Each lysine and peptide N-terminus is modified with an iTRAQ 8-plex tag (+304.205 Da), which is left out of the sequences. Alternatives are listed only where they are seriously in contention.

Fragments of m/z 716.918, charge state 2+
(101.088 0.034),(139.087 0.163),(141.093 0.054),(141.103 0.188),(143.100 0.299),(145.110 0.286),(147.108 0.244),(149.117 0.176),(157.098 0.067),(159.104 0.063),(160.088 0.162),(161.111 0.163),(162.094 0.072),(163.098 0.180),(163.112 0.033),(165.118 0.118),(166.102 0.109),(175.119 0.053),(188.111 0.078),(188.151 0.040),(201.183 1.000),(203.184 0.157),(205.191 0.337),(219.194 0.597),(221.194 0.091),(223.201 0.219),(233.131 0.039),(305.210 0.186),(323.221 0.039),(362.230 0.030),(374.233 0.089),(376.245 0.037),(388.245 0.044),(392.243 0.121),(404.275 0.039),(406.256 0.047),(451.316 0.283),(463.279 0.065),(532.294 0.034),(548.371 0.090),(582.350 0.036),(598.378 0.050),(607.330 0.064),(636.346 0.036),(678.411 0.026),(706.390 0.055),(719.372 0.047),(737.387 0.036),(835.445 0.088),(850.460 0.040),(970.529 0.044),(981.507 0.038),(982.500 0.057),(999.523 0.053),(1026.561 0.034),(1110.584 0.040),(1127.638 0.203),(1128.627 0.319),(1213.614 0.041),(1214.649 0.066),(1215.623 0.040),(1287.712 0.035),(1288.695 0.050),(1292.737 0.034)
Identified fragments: 451.316 (y1), 598.378 (y2), 970.529 (y6), 392.243 (b1), 463.279 (b2), 607.330 (b4), 706.390 (b5), 835.445 (b6), 982.500 (b7), 532.294 (b3-H2O), 305.210 (intact tag)
Match: SASGVEFK, good
Modifications: only the fixed ones
Molecular formula: C50[13C]14H105N15[15N]2O19
Theoretical neutral mass: 1431.8183 Da
Bonds covered: 6 of 7
Stretches of unproven order: S3-G4

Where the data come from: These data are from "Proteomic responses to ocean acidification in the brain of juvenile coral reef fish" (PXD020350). Sample source (organism): Acanthochromis polyacanthus. Experimental condition: material: whole brain; time: juvenile, 5 weeks old; extract: protein, tryptic peptides, SCX fractionated; mixed channels: control and elevated CO2 (short-term, long-term, inter-generational) for sensitive and tolerant parental phenotypes. Enzymatic digestion was performed using trypsin. Spectra from Q Exactive HF.